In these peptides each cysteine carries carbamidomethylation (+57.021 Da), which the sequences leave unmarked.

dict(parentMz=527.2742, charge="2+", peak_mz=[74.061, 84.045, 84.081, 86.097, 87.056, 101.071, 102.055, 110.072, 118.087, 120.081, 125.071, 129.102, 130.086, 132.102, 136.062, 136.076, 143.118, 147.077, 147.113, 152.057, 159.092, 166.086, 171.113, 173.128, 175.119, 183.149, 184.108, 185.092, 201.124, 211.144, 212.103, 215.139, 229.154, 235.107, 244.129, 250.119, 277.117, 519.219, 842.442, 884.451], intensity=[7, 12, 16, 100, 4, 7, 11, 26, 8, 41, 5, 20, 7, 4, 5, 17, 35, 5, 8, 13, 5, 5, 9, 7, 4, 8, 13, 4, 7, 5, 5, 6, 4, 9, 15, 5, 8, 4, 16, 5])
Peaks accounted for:
immonium E-H2O: 84.045
immonium L/I: 86.097
a1: 87.056
immonium E: 102.055
immonium H: 110.072
immonium F: 120.081
y1: 166.086
LS-CO internal: 173.128
PL-CO internal: 183.149
a2: 184.108
LS internal: 201.124
PL internal: 211.144
b2: 212.103
y2-H2O: 277.117
y4: 519.219
y7: 842.442
Likeliest peptide: NPPLLSHEF
Match probability: 25%
Precursor neutral mass: 1052.534 Da

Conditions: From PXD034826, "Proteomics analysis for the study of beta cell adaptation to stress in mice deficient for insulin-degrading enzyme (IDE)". Organism(s): Mus musculus. The sample: strain: NOD; material: pancreatic islets. Protease: trypsin. The peptides were measured on timsTOF. The peak lists were processed by MaxQuant, which moves fragments of known charge to their 1+ m/z.